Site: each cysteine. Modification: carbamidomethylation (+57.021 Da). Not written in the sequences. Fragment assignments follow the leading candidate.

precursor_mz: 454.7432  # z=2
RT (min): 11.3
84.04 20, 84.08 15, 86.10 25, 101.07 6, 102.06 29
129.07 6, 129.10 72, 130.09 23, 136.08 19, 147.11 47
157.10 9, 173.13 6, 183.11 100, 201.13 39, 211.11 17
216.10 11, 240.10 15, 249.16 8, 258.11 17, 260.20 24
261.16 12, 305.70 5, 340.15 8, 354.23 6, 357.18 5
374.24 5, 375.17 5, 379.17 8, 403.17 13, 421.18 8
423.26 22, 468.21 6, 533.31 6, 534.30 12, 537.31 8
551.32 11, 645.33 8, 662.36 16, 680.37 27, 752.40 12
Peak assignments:
147.11	y(1) +K
260.20	y(2) +L
423.26	y(3) +Y
551.32	y(4) +Q
680.37	y(5) +E
129.10	y(1)-H2O
130.09	y(1)-NH3
533.31	y(4)-H2O
534.30	y(4)-NH3
662.36	y(5)-H2O
211.11	b(2)-H2O
340.15	b(3)-H2O
468.21	b(4)-H2O
102.06	a(1)
201.13	a(2)
240.10	internal-EQ-H2O
258.11	internal-EQ
357.18	internal-VEQ
403.17	internal-EQY-H2O
421.18	internal-EQY
84.04	immonium E-H2O
84.08	immonium K-NH3
86.10	immonium L/I
101.07	immonium Q
136.08	immonium Y
Interpretation: EVEQYLK, 0.99
PTMs: none; Elemental formula: C41H65N9O14; Theoretical neutral mass: 907.4651 Da; Error: +7.4 ppm; Matched intensity: 71%; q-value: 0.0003; From protein: Protein ARG5,6, mitochondrial (ARG5,6, Q01217); Taxon: Saccharomyces cerevisiae; Neutral mass: 907.472 Da

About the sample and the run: The sample under study is from Saccharomyces cerevisiae. Experimental condition: method: nano C18 LC, Orbitrap Fusion DDA, label-free. Digestion was done with trypsin. Fragmentation used: HCD.